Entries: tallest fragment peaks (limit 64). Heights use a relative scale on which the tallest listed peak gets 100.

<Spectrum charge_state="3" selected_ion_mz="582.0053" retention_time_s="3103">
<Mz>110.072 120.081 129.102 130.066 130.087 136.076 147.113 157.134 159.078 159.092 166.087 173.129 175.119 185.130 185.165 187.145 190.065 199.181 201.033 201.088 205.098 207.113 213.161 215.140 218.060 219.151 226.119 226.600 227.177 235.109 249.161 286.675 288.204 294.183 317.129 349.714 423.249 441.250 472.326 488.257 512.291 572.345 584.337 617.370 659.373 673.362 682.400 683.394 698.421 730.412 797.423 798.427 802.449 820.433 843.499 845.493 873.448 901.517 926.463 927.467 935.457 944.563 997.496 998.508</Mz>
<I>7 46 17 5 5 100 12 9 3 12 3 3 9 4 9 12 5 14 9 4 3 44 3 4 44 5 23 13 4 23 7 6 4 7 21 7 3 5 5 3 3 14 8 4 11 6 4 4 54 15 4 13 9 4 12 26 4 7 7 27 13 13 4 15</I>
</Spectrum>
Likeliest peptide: DKFLLQGVIASPGVTAK, 0.90
Precursor error: +0.6 ppm; Bond coverage: 7 of 16; Order taken from the database: D1-L5, Q6-G7, P12-A16
Labelled peaks:
immonium F	120.081
y1-H2O	129.102
y1-NH3	130.087
y1	147.113
b2-H2O	226.119
y6(2+)	286.675
y6	572.345
b5	617.370
y7	659.373
y8	730.412
b7	802.449
y9	843.499
b8	901.517
Likely interfering peptide: YAEDVAAFFK, 2+, precursor 580.79. Ions: b2 235.109, y2 294.183, y3 441.250, y4 512.291, y6 682.400, y7 797.423, y8 926.463, y9 997.496

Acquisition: The specimen is from Arabidopsis thaliana. Experimental condition: strain: Col-0; genotype: wild type; treatment: 15N metabolic labelling. Proteins were subjected to digestion with trypsin. Instrument = Orbitrap Exploris 240; fragmentation = HCD.